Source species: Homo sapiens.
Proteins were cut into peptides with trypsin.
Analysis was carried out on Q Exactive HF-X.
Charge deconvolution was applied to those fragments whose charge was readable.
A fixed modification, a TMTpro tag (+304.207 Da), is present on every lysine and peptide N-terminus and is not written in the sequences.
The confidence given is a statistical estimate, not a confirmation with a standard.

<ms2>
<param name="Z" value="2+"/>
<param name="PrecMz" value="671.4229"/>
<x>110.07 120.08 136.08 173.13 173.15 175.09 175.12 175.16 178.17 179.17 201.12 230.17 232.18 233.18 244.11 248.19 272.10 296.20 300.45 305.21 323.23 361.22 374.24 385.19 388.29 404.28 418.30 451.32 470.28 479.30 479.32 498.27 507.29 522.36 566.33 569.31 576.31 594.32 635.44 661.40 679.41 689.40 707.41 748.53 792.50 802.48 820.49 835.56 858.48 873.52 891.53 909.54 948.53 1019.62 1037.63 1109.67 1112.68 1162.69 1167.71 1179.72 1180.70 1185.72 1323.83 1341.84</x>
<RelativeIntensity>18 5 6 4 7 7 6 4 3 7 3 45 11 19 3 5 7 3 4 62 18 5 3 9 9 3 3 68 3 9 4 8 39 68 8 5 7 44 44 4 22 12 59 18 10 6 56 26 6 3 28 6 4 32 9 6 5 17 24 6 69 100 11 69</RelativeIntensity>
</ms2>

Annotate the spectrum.
451.32 -> y1 | 522.36 -> y2 | 635.44 -> y3 | 748.53 -> y4 | 835.56 -> y5 | 507.29 -> b2 | 594.32 -> b3 | 707.41 -> b4 | 820.49 -> b5 | 891.53 -> b6 | 576.31 -> b3-H2O | 689.40 -> b4-H2O | 802.48 -> b5-H2O | 873.52 -> b6-H2O | 479.30 -> a2 | 566.33 -> a3 | 679.41 -> a4 | 792.50 -> a5 | 1341.84 -> p | 173.13 -> internal SL-CO | 201.12 -> internal SL | 305.21 -> tag ion

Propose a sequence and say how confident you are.
MASLLAK - 0.95

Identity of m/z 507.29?
m/z 507.29 = b2; the first 2 residues (MA), charge 1+.

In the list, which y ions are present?
y1, y2, y3, y4 and y5.